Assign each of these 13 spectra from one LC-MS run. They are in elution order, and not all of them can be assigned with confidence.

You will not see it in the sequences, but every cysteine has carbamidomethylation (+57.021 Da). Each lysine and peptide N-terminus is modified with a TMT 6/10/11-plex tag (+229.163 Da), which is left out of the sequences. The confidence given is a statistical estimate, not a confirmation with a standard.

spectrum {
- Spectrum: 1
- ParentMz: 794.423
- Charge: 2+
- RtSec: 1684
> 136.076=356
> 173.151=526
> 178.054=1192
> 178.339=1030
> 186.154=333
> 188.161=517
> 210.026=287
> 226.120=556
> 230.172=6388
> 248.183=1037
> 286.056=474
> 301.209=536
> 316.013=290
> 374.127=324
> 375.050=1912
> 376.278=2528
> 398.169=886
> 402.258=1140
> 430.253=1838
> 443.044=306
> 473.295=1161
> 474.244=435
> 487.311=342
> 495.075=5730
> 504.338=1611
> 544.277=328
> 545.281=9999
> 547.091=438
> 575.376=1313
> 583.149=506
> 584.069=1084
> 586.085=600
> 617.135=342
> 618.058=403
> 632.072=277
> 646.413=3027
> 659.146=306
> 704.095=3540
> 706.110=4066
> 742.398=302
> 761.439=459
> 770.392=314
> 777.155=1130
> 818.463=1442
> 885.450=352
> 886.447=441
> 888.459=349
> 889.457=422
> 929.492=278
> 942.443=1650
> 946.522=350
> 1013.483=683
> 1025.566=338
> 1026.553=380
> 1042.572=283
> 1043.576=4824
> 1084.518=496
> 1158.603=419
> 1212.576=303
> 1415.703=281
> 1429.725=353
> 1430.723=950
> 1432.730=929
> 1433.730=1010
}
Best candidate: AEDPQGDAAQK, high, 99%
From protein: Alpha-1-antitrypsin (SERPINA1, P01009); Neutral mass: 1586.831 Da
Matched peaks:
* 545.281 = b3
* 230.172 = tag ion
* 1043.576 = y8
* 646.413 = y4
* 376.278 = y1
* 430.253 = b2
* 942.443 = b7
* 504.338 = y2
* 818.463 = y6
* 575.376 = y3
* 402.258 = a2
* 398.169 = int. DPQG
* 1013.483 = b8
* 226.120 = int. PQ
* 301.209 = b1
* 1084.518 = b9
* 761.439 = y5
* 1158.603 = y9
* 1026.553 = y8-NH3
* 946.522 = y7
* 487.311 = y2-NH3
* 1025.566 = y8-H2O
* 770.392 = b5
* 1212.576 = b10
* 742.398 = a5
* 929.492 = y7-NH3

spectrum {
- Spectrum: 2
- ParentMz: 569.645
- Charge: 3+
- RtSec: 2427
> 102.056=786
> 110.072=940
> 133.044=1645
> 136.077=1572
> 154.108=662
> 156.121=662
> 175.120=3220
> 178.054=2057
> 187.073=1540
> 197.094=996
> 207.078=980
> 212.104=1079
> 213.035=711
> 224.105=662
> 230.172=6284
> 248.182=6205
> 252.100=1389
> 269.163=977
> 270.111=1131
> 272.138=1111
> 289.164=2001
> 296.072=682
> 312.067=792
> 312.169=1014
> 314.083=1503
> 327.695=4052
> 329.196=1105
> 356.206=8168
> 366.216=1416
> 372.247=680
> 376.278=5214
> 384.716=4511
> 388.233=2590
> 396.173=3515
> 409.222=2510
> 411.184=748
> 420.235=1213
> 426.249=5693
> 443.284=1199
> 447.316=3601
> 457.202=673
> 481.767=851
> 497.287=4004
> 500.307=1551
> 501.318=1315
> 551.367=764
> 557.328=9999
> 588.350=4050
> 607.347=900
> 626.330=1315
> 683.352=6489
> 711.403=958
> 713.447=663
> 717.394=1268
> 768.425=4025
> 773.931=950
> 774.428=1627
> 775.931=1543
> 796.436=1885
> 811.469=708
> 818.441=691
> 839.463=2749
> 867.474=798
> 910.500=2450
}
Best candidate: AAAGGPGGAALGEAPPGR picked at isotope +1, high, 99%
From protein: Cerebellin-3 (CBLN3, Q6UW01); Neutral mass: 1705.913 Da (M+1 peak)
Matched peaks:
* 557.328 = b5
* 683.352 = y7
* 230.172 = tag ion
* 426.249 = y4
* 768.425 = b8
* 497.287 = y5
* 175.120 = y1
* 839.463 = b9
* 409.222 = y4-NH3
* 910.500 = b10
* 796.436 = y8
* 500.307 = b4
* 626.330 = y6
* 443.284 = b3
* 329.196 = y3
* 212.104 = int. GGP
* 312.169 = y3-NH3
* 711.403 = b7
* 867.474 = y9
* 102.056 = imm E
* 811.469 = a9
* 372.247 = b2

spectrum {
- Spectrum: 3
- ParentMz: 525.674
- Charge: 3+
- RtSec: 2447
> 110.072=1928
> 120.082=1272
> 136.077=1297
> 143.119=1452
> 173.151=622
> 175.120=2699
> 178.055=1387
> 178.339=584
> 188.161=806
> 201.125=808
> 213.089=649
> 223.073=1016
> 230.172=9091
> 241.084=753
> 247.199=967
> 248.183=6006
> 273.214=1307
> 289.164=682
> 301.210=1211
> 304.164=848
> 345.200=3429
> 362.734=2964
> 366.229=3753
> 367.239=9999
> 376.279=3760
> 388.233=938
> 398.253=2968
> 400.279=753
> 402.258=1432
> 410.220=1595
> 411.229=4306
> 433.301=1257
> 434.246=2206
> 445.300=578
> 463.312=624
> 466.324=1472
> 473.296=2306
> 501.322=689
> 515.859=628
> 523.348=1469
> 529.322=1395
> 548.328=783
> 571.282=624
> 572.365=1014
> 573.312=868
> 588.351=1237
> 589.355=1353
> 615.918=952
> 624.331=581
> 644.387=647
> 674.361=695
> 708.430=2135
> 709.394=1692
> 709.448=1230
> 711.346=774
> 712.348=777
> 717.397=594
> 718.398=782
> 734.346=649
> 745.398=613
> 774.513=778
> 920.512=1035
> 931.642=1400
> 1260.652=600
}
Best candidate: N(+0.98)TVVPTKK, low, 50%
Neutral mass: 1574.000 Da
Matched peaks:
* 230.172 = tag ion
* 376.279 = y1
* 345.200 = b1
* 466.324 = y4++
* 931.642 = y4
* 615.918 = y7++
* 644.387 = b4
* 515.859 = y5++

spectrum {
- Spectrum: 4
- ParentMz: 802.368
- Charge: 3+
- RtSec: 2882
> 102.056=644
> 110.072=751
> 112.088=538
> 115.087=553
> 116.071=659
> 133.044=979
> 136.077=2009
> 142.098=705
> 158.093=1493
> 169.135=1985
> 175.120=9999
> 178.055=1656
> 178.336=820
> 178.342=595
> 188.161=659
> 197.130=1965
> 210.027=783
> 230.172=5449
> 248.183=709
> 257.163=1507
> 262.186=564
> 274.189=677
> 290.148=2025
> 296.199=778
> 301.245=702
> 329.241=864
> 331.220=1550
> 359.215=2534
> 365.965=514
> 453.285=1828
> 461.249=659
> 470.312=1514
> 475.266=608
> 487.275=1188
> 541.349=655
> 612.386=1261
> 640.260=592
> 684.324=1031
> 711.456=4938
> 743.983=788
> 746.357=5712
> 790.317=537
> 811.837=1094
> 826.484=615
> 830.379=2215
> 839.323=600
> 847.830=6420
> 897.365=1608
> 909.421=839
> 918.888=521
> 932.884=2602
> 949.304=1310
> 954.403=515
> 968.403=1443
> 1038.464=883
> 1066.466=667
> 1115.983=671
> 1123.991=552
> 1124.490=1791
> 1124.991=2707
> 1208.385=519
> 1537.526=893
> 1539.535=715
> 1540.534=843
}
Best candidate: unassigned
Neutral mass: 2404.082 Da

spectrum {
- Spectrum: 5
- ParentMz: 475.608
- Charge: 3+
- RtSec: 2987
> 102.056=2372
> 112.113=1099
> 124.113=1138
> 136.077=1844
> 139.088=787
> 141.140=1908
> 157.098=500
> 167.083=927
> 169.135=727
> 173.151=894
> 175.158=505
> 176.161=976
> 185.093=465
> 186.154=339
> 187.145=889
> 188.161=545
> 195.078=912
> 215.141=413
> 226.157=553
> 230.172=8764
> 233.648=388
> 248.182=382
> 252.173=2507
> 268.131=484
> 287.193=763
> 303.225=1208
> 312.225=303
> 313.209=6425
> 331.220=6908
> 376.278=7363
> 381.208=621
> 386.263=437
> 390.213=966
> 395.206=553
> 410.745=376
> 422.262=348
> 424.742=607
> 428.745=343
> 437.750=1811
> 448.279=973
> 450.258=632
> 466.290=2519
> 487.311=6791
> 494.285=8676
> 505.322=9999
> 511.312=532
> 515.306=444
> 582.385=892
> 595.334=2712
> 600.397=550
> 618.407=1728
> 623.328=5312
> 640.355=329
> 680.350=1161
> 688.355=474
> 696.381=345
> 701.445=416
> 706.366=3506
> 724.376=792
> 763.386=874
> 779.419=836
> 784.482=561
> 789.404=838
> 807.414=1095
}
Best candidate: TYETT(-18.01)LEK, low, 60%; alternatively TYET(-18.01)TLEK, very low, 30%
The site of the modification is ambiguous.
From protein: Albumin (ALB, P02768); Neutral mass: 1423.802 Da
Matched peaks for the first candidate:
* 505.322 = y2
* 230.172 = tag ion
* 494.285 = b2
* 376.278 = y1
* 331.220 = b1
* 487.311 = y2-H2O
* 623.328 = b3
* 706.366 = b4-H2O
* 595.334 = a3
* 466.290 = a2
* 102.056 = imm E
* 136.077 = imm Y
* 618.407 = y3
* 303.225 = a1
* 807.414 = b5
* 167.083 = int. TT(-18.01)-H2O
* 789.404 = b5-H2O
* 779.419 = a5
* 724.376 = b4
* 784.482 = y5-H2O
* 600.397 = y3-H2O
* 157.098 = int. TT(-18.01)-CO
* 185.093 = int. TT(-18.01)
* 701.445 = y4
* 696.381 = a4

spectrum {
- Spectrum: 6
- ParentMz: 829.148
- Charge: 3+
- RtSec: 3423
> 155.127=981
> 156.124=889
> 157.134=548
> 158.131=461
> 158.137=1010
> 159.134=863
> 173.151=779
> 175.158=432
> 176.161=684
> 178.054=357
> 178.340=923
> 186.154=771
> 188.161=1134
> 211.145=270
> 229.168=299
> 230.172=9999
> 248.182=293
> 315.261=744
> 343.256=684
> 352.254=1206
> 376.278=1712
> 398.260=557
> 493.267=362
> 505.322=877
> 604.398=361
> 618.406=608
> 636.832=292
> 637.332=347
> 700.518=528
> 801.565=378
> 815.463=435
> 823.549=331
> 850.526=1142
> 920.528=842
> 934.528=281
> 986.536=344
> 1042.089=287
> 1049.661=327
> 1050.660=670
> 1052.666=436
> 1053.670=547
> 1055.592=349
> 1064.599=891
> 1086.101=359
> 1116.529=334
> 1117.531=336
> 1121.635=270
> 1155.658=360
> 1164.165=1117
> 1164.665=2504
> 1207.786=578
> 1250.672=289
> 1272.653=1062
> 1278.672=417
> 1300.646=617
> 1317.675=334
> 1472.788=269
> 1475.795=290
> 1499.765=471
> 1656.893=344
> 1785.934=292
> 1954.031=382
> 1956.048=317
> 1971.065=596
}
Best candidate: unknown
Neutral mass: 2484.422 Da

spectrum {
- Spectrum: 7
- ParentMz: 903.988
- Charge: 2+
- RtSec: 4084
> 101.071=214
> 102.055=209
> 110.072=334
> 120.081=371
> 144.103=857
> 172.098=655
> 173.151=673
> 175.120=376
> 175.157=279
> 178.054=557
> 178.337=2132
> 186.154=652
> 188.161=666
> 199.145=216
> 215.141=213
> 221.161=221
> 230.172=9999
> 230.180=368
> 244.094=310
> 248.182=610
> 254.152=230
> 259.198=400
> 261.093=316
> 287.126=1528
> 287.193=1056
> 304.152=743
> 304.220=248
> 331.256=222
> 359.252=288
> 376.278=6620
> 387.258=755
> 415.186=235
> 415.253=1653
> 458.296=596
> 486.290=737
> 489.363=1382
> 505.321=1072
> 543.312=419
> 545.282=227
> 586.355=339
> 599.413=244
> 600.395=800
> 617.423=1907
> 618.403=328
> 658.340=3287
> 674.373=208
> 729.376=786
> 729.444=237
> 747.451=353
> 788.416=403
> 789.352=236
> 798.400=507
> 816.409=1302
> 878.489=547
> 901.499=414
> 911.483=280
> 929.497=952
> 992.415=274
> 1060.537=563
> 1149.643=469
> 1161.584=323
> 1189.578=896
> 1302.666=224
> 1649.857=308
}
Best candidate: GQAGDASLMELEK, high, 99%
From protein: Disintegrin and metalloproteinase domain-containing protein 22 (ADAM22, Q9P0K1); Neutral mass: 1805.961 Da
Matched peaks:
* 230.172 = tag ion
* 376.278 = y1
* 658.340 = b5
* 415.253 = b2
* 816.409 = b7
* 505.321 = y2
* 287.193 = b1
* 929.497 = b8
* 1189.578 = b10
* 600.395 = y3-H2O
* 729.376 = b6
* 387.258 = a2
* 486.290 = b3
* 458.296 = a3
* 1060.537 = b9
* 878.489 = y5
* 798.400 = b7-H2O
* 1149.643 = y8
* 543.312 = b4
* 901.499 = a8
* 788.416 = a7
* 259.198 = a1
* 747.451 = y4
* 618.403 = y3
* 1161.584 = a10
* 261.093 = int. ME
* 244.094 = int. AGD
* 359.252 = y1-NH3
* 911.483 = b8-H2O
* 729.444 = y4-H2O
* 1302.666 = b11
* 101.071 = imm Q
* 102.055 = imm E

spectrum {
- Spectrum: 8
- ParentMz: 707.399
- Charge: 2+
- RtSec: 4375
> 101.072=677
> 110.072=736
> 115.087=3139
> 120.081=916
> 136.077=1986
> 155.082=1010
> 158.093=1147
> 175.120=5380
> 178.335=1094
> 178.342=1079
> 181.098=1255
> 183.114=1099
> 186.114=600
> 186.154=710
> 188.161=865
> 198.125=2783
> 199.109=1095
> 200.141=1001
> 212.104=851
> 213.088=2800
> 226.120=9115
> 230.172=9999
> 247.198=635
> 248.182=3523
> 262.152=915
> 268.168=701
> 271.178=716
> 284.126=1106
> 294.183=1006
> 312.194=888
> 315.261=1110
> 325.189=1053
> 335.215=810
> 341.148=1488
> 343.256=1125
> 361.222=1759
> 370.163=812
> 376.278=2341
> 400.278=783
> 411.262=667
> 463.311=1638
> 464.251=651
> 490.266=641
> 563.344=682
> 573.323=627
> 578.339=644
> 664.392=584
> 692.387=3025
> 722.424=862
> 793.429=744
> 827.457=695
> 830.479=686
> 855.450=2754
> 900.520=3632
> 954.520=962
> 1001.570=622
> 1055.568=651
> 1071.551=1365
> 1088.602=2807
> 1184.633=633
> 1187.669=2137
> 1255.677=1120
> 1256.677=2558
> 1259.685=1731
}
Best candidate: LGYEYVTAIR, high, 99%
From protein: Serotransferrin (TF, P02787); Neutral mass: 1412.783 Da
Matched peaks:
* 230.172 = tag ion
* 175.120 = y1
* 692.387 = b4
* 855.450 = b5
* 136.077 = imm Y
* 1071.551 = y9
* 158.093 = y1-NH3
* 343.256 = b1
* 315.261 = a1
* 954.520 = b6
* 722.424 = y6
* 400.278 = b2
* 271.178 = y2-NH3
* 827.457 = a5
* 563.344 = b3
* 1055.568 = b7
* 664.392 = a4

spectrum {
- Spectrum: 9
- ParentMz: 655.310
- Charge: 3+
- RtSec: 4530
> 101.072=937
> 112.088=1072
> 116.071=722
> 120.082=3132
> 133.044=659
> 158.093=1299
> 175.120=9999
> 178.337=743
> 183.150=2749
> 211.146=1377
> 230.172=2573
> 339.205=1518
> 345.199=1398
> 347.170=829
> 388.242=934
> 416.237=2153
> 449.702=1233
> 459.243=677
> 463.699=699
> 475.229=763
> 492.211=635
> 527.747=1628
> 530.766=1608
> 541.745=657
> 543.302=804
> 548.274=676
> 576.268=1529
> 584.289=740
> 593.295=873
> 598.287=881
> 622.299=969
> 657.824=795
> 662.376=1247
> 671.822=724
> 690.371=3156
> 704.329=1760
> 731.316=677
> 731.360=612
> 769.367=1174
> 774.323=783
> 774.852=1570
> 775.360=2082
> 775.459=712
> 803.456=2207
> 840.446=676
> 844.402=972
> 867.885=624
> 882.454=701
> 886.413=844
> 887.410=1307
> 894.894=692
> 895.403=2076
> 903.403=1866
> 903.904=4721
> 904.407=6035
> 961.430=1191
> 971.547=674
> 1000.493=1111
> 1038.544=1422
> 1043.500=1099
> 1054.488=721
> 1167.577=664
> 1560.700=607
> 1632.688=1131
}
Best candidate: no confident match
Neutral mass: 1962.908 Da

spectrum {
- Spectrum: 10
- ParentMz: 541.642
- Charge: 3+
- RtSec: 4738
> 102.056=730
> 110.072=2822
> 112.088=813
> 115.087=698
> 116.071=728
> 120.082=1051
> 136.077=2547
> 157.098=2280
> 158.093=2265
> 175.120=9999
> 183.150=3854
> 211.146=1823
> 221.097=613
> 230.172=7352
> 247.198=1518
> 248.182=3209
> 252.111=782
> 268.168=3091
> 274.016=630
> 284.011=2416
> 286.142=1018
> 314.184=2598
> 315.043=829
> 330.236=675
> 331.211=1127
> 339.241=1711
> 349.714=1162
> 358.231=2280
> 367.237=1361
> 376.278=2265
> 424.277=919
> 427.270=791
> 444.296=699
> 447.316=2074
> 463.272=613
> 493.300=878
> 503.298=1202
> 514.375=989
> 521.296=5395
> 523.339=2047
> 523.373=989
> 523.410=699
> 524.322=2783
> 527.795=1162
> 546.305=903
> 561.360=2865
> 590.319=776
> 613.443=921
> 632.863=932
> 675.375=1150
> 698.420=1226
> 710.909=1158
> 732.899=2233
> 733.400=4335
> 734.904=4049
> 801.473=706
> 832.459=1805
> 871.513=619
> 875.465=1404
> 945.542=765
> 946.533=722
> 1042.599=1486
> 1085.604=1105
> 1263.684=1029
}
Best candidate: GAYPLSIEPIGVR plus a sodium ion in place of a proton (+21.982 Da), site not determined, fairly high, 90%
From protein: Ceruloplasmin (CP, P00450); Neutral mass: 1621.904 Da
Matched peaks:
* 175.120 = y1
* 230.172 = tag ion
* 521.296 = b3
* 268.168 = int. PIG
* 524.322 = y5-NH3
* 314.184 = y3-NH3
* 136.077 = imm Y
* 358.231 = b2
* 158.093 = y1-NH3
* 875.465 = y8-NH3
* 367.237 = int. PIGV
* 331.211 = y3
* 1085.604 = y10-NH3
* 493.300 = a3
* 112.088 = imm R-NH3
* 427.270 = y4-NH3
* 444.296 = y4
* 330.236 = a2

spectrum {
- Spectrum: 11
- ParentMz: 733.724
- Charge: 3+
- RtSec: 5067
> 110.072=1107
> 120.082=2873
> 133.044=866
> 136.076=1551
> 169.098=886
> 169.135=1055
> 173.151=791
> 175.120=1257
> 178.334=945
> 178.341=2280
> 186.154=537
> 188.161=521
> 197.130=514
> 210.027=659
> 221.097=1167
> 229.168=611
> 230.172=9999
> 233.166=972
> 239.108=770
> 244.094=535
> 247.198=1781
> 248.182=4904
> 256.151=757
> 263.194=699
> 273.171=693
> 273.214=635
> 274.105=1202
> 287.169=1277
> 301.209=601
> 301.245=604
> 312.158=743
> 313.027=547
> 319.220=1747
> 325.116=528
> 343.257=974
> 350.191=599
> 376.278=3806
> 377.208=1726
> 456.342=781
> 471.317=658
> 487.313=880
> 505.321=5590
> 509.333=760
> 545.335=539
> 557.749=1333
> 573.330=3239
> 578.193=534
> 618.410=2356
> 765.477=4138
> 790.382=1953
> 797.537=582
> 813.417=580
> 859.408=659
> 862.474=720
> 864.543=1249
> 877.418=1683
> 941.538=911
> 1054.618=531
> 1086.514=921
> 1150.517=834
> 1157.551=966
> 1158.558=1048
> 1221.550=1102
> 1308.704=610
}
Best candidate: M(+15.99)PVCGSTGDALVFIEK picked at isotope +1, high, 98%
Neutral mass: 2198.150 Da (M+1 peak)
Matched peaks:
* 230.172 = tag ion
* 505.321 = y2
* 765.477 = y4
* 376.278 = y1
* 573.330 = b3
* 120.082 = imm F
* 618.410 = y3
* 790.382 = b5
* 377.208 = b1
* 877.418 = b6
* 864.543 = y5
* 274.105 = int. TGD
* 1221.550 = b10
* 1158.558 = b10-CH4SO M+1
* 1157.551 = b10-CH4SO
* 1086.514 = b9-CH4SO
* 487.313 = y2-H2O
* 133.044 = imm C(cam)
* 1150.517 = b9
* 509.333 = b3-CH4SO
* 859.408 = b6-H2O
* 813.417 = b6-CH4SO
* 545.335 = a3
* 244.094 = int. GDA

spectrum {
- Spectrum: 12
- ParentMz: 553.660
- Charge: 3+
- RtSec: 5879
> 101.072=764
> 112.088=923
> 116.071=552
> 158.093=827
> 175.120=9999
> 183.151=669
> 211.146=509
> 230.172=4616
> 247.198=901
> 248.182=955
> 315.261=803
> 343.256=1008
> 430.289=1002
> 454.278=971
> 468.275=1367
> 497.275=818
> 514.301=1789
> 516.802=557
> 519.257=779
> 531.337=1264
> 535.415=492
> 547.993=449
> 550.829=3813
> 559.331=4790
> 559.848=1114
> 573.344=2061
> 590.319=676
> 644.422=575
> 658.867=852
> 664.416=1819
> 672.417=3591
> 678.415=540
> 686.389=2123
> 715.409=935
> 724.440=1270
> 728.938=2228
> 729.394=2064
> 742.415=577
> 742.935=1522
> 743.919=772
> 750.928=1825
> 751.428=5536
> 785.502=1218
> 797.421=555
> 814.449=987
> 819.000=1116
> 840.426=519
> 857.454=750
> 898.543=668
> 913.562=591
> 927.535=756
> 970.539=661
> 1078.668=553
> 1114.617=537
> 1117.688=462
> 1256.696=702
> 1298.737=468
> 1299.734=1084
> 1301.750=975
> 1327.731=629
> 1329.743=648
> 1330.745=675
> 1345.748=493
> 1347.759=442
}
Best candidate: not identified
Neutral mass: 1657.958 Da

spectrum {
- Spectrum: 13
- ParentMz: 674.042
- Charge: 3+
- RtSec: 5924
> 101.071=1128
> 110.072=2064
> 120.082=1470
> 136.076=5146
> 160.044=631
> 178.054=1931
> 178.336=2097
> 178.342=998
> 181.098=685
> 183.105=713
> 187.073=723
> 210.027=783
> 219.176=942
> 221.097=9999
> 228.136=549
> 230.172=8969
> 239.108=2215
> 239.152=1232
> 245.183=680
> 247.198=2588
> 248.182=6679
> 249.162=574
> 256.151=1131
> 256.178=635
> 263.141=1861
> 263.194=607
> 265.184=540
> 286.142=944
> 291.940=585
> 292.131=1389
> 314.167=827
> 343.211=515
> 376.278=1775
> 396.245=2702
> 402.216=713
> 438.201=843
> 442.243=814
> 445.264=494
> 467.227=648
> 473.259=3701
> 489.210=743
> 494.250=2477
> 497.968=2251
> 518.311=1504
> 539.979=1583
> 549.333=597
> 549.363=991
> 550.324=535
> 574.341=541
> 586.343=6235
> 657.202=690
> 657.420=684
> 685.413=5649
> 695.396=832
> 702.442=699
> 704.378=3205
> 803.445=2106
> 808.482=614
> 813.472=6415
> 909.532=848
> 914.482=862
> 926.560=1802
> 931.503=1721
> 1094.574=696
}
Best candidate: NELVQLYQVGEVRPF, high, 99%
Neutral mass: 2019.104 Da
Matched peaks:
* 230.172 = tag ion
* 813.472 = b5
* 586.343 = b3
* 685.413 = b4
* 136.076 = imm Y
* 473.259 = b2
* 704.378 = y6
* 803.445 = y7
* 263.141 = y2
* 926.560 = b6
* 931.503 = y8
* 518.311 = y4
* 120.082 = imm F
* 101.071 = imm Q
* 286.142 = int. VGE
* 914.482 = y8-NH3
* 909.532 = b6-NH3
* 442.243 = int. GEVR
* 402.216 = y3-NH3
* 1094.574 = y9
* 657.420 = a4
* 445.264 = a2

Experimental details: Species in the dataset: Homo sapiens and Rattus norvegicus. Tissue lysed in 8 M urea Tris buffer with protease and phosphatase inhibitors, trypsin digested overnight, TMT labelled and pooled; analysed on Orbitrap Fusion Lumos. For digestion, trypsin was used. Instrument used: Orbitrap Fusion Lumos. Fragmentation used: HCD.